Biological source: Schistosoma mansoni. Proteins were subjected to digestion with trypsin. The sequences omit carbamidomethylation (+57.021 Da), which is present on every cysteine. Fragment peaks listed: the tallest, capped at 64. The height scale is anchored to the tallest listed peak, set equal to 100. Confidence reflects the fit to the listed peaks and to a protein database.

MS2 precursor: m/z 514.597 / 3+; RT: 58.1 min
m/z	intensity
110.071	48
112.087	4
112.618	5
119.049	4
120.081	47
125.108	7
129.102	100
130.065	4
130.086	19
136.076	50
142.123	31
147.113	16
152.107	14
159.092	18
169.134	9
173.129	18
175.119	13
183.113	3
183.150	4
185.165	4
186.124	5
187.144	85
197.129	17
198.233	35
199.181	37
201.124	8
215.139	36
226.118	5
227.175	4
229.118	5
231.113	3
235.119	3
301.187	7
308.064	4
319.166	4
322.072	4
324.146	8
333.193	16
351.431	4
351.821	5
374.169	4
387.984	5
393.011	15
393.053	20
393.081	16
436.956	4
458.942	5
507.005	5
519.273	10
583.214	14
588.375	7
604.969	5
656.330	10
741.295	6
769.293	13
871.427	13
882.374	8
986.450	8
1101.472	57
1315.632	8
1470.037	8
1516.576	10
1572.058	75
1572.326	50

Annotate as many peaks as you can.
y1 (147.11); y2 (333.19); y3 (519.27); y4 (656.33); y6 (871.43); y7 (986.45); y8 (1101.47); b2 (215.14); y1-H2O (129.10); y1-NH3 (130.09); b2-H2O (197.13); a2 (187.14); immonium H (110.07); immonium W (159.09)

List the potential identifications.
LTLIDDSQHWWK
Chance of being right: 99%

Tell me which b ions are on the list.
b2.

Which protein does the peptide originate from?
Putative dreadlocks/dock (G4VBX5), residues 32 to 43.

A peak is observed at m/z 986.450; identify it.
Peak m/z 986.450 -> y7: the last 7 residues (DSQHWWK), charge 1+.

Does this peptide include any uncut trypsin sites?
None were missed.